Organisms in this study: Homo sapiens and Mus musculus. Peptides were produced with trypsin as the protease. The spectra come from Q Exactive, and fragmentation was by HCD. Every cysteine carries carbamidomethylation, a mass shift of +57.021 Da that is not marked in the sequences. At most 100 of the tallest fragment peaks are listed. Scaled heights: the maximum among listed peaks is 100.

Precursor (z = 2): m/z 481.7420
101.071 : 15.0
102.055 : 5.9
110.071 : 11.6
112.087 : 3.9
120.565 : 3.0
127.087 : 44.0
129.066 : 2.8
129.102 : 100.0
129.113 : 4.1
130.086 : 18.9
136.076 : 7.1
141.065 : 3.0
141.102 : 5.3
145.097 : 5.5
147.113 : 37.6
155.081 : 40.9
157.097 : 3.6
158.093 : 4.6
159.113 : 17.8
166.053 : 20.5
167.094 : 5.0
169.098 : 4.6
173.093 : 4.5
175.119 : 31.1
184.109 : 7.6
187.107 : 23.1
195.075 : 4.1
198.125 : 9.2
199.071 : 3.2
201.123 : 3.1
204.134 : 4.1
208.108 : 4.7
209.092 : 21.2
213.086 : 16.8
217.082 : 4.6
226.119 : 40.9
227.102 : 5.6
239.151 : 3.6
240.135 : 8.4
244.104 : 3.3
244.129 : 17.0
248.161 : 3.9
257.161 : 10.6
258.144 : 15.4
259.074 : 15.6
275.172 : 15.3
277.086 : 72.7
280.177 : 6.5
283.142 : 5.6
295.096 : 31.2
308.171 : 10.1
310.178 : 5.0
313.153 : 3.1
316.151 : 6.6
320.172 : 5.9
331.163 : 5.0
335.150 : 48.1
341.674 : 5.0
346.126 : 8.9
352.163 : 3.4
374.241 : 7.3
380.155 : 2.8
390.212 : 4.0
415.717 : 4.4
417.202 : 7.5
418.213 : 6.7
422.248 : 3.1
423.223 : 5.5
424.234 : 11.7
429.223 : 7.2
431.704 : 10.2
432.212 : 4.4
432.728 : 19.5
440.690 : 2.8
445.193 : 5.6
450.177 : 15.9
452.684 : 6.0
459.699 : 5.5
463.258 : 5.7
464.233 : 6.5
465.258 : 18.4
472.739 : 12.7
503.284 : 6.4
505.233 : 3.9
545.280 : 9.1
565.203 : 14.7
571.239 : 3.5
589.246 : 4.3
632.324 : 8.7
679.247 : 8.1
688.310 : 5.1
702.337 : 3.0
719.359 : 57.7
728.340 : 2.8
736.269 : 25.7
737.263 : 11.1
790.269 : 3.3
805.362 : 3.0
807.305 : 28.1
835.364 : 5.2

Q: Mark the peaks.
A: y1 +K at 147.11; y2 +Q at 275.17; y3 +V at 374.24; y4 +E at 503.28; y5 +E at 632.32; y6 +S at 719.36; y7++ +K at 424.23; b2 +DK at 244.13; b3 +S at 331.16; b5 +EE at 589.25; b6 +V at 688.31; y1-H2O at 129.10; y1-NH3 at 130.09; y2-H2O at 257.16; y2-NH3 at 258.14; y6-NH3 at 702.34; y7-NH3++ at 415.72; b2-H2O at 226.12; b2-NH3 at 227.10; b3-H2O at 313.15; b5-H2O at 571.24; precursor-H2O++ at 472.74; internal SEE at 346.13; internal SEEV at 445.19; imm. Q at 101.07; imm. E at 102.06

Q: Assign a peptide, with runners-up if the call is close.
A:
1) DKSEEVQK - almost certain

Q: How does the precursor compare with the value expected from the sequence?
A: Calc. m/z 481.7431, error -2.3 ppm.

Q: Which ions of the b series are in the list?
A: b2, b3, b5 and b6.

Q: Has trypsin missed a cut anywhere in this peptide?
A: Yes; the enzyme missed 1, after K2.

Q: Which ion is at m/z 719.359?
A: At m/z 719.359: y6, corresponding to the last 6 residues (SEEVQK), charge 1+.